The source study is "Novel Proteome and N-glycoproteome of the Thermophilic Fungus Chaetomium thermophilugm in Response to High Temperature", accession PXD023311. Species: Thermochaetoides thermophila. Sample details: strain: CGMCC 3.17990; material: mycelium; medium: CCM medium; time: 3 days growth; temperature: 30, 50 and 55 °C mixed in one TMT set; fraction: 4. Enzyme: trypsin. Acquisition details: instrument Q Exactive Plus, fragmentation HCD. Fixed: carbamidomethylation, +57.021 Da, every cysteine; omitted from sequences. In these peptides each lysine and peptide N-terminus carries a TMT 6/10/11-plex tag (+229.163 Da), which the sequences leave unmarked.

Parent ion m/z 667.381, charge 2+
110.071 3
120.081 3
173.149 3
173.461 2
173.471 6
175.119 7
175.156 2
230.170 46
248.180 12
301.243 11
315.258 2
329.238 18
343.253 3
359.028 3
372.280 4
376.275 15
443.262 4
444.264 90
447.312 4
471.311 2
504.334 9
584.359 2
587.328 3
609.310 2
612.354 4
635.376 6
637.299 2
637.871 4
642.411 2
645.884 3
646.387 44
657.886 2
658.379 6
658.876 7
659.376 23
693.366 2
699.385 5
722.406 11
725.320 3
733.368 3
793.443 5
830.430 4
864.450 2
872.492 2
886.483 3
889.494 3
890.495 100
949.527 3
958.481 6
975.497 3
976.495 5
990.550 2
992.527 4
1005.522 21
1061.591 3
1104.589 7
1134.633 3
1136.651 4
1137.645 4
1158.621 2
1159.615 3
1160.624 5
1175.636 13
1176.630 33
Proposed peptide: VDPASMQK (very high)
Explained intensity: 59%
Cleavages seen: 7 of 7
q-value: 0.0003
Source protein: Uncharacterized protein (CTHT_0011070, G0S0S5)
Position in protein: 182-189
Order not shown by the fragments: none
Fragment assignments:
  230.170 cleaved tag
  301.243 a1
  329.238 b1
  376.275 y1
  444.264 b2
  504.334 y2
  584.359 a4
  612.354 b4
  635.376 y3
  658.379 precursor-H2O²⁺
  658.876 precursor-H2O²⁺+i
  699.385 b5
  722.406 y4
  793.443 y5
  830.430 b6
  872.492 y6-H2O
  890.495 y6
  958.481 b7
  1005.522 y7